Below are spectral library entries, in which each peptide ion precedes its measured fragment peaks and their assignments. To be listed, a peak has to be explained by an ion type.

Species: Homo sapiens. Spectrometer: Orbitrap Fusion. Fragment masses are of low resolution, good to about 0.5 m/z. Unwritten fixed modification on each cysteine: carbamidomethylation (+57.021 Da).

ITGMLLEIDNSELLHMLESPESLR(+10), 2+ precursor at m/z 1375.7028
mz 185.13 abund 16 y1
mz 254.15 abund 21 b3-18
mz 272.08 abund 21 b3
mz 375.10 abund 17 a4
mz 385.18 abund 39 y3
mz 403.18 abund 41 b4
mz 488.21 abund 15 a5
mz 498.23 abund 16 b5-18
mz 516.25 abund 42 b5
mz 517.23 abund 17 b5 iso1
mz 611.30 abund 44 y5
mz 612.28 abund 14 y5 iso1
mz 629.33 abund 15 b6
mz 698.35 abund 60 y6
mz 699.21 abund 16 y6 iso1
mz 758.40 abund 26 b7
mz 759.35 abund 15 b7 iso1
mz 827.37 abund 35 y7
mz 828.30 abund 12 y7 iso1
mz 883.17 abund 18 y15^2+
mz 940.43 abund 61 y8
mz 941.39 abund 29 y8 iso1
mz 1061.69 abund 12 y18^2+ or b19-18^2+
mz 1071.48 abund 63 y9
mz 1072.51 abund 37 y9 iso1
mz 1118.19 abund 20 y19^2+
mz 1208.54 abund 100 y10
mz 1209.47 abund 52 y10 iso1
mz 1268.90 abund 17 y22^2+
mz 1321.61 abund 39 y11
mz 1322.60 abund 30 y11 iso1
mz 1366.93 abund 26 parent-18^2+
mz 1434.63 abund 23 y12
mz 1435.64 abund 18 y12 iso1
mz 1563.68 abund 11 y13
mz 1650.67 abund 13 y14
mz 1679.73 abund 12 b15
mz 1680.82 abund 14 b15 iso1
mz 1764.79 abund 22 y15
mz 1765.75 abund 19 y15 iso1
mz 1879.75 abund 24 y16
mz 1880.71 abund 29 y16 iso1
mz 1992.86 abund 13 y17
mz 1993.84 abund 13 y17 iso1
Est. probability: 99%